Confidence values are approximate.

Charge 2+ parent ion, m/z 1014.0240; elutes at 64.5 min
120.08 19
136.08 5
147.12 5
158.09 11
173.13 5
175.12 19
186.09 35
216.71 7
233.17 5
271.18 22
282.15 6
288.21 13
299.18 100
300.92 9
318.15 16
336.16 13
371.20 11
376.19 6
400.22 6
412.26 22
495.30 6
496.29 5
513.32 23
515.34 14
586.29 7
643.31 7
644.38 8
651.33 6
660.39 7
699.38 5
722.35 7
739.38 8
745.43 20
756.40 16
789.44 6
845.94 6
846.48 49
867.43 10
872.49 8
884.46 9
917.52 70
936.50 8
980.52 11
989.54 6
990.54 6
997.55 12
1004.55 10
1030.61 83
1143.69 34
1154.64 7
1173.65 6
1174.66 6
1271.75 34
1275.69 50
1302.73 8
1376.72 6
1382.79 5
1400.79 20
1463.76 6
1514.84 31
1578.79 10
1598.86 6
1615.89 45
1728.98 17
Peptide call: TSFIDSTPELFEFPQLR
Certainty: 0.99
Modifications: none
Elemental formula: C94H139N21O29
Calculated mass: 2026.0048 Da
Error: +14.1 ppm
Intensity explained: 23%
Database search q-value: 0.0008
Precursor neutral mass: 2026.033 Da
Stretches of unproven order: T1-F3, P8-L10, P14-Q15
Annotation:
120.08 19 imm F
136.08 5 ?
147.12 5 ?
158.09 11 y1-NH3+
173.13 5 ?
175.12 19 y1+
186.09 35 ?
216.71 7 ?
233.17 5 ?
271.18 22 y2-NH3+
282.15 6 ?
288.21 13 y2+
299.18 100 ?
300.92 9 ?
318.15 16 b3-H2O+
336.16 13 b3+
371.20 11 ?
376.19 6 int(FID)
400.22 6 ?
412.26 22 ?
495.30 6 ?
496.29 5 y4-NH3+
513.32 23 y4+
515.34 14 ?
586.29 7 ?
643.31 7 ?
644.38 8 ?
651.33 6 ?
660.39 7 y5+
699.38 5 ?
722.35 7 ?
739.38 8 ?
745.43 20 ?
756.40 16 ?
789.44 6 y6+
845.94 6 ?
846.48 49 ?
867.43 10 ?
872.49 8 ?
884.46 9 ?
917.52 70 ?
936.50 8 y7+
980.52 11 ?
989.54 6 ?
990.54 6 ?
997.55 12 ?
1004.55 10 ?
1030.61 83 ?
1143.69 34 ?
1154.64 7 ?
1173.65 6 ?
1174.66 6 ?
1271.75 34 ?
1275.69 50 y10+
1302.73 8 ?
1376.72 6 y11+
1382.79 5 ?
1400.79 20 ?
1463.76 6 y12+
1514.84 31 ?
1578.79 10 y13+
1598.86 6 ?
1615.89 45 ?
1728.98 17 ?

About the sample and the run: Sample conditions: material: bacterial cells; medium: meat simulation medium; time: exponential growth phase. Digest: trypsin. Peptides were fragmented with HCD and the spectra were recorded on Q Exactive HF-X.